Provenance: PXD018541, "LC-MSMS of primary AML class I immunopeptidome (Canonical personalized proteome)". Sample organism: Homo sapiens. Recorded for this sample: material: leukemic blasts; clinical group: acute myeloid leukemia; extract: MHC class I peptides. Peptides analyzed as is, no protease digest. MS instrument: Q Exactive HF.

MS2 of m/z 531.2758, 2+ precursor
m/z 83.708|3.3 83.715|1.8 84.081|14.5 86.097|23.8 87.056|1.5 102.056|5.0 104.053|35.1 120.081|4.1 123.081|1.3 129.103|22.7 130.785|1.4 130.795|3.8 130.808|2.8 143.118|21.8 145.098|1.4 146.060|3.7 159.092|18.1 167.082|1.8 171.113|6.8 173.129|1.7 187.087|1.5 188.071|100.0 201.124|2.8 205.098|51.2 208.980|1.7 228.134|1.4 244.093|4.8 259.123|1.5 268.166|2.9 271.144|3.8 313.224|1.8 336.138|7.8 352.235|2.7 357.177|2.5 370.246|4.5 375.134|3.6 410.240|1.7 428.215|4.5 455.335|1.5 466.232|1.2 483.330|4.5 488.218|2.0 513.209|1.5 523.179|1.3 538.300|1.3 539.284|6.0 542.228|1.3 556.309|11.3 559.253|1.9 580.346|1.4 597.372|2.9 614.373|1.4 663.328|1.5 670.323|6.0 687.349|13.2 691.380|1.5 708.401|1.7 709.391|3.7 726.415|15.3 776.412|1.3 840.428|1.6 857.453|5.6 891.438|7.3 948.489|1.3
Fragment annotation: {"y1 +W": 205.098, "y2 +M": 336.138, "y7": 891.438, "b2 +AV": 171.113, "b4 +KA": 370.246, "b5 +L": 483.330, "b6 +N": 597.372, "b7 +E": 726.415, "b8 +M": 857.453, "y1-H2O": 187.087, "b4-H2O": 352.235, "b6-NH3": 580.346, "b7-H2O": 708.401, "b7-NH3": 709.391, "b8-NH3": 840.428, "a2": 143.118, "a5": 455.335, "internal LN": 228.134, "internal NE": 244.093, "internal KAL": 313.224, "internal LNE": 357.177, "internal NEM": 375.134, "internal ALNE": 428.215, "internal LNEM": 488.218, "Imm-K-NH3": 84.081, "Imm-L/I": 86.097, "Imm-N": 87.056, "Imm-E": 102.056, "Imm-M": 104.053, "Imm-W": 159.092}
Leading candidate: AVKALNEMW
Match probability: 99%
Chemical formula: C48H76N12O13S
Theoretical neutral mass: 1060.5376 Da
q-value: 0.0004
Order not shown by the fragments: A1-V2, K3-A4